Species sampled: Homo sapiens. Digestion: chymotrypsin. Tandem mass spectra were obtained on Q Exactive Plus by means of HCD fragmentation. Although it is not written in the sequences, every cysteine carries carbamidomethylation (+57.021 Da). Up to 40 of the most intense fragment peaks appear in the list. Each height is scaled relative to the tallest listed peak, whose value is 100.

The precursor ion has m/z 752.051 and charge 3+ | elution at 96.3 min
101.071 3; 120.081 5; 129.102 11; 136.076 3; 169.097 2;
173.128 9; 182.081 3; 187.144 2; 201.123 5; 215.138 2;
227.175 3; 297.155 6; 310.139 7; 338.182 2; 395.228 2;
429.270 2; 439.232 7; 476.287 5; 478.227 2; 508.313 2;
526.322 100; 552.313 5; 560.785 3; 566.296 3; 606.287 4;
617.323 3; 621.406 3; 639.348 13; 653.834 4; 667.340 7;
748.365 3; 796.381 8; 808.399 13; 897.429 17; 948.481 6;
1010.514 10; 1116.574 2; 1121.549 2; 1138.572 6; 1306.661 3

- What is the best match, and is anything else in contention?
  TVKFYPPDPAQLTEDITRY 99%

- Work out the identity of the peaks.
  imm(Q) (101.07) | imm(F) (120.08) | imm(Y) (136.08) | int(PA) (169.10) | a2 (173.13) | y1 (182.08) | int(LT-28) (187.14) | b2 (201.12) | int(LT) (215.14) | int(PAQ) (297.16) | int(PPD) (310.14) | y2 (338.18) | y3 (439.23) | b4 (476.29) | int(PPDPA) (478.23) | y4 (552.31) | y9-18(2+) (560.79) | int(PPDPAQ) (606.29) | b5 (639.35) | y11(2+) (653.83) | y5 (667.34) | y6 (796.38) | y14(2+) (808.40) | y7 (897.43) | b8 (948.48) | y8 (1010.51) | b10 (1116.57) | y9-17 (1121.55) | y9 (1138.57) | y11 (1306.66)

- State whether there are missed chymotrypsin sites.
  Total missed: 2 (after F4 and L12).

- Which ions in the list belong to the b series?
  b2, b4, b5, b8 and b10.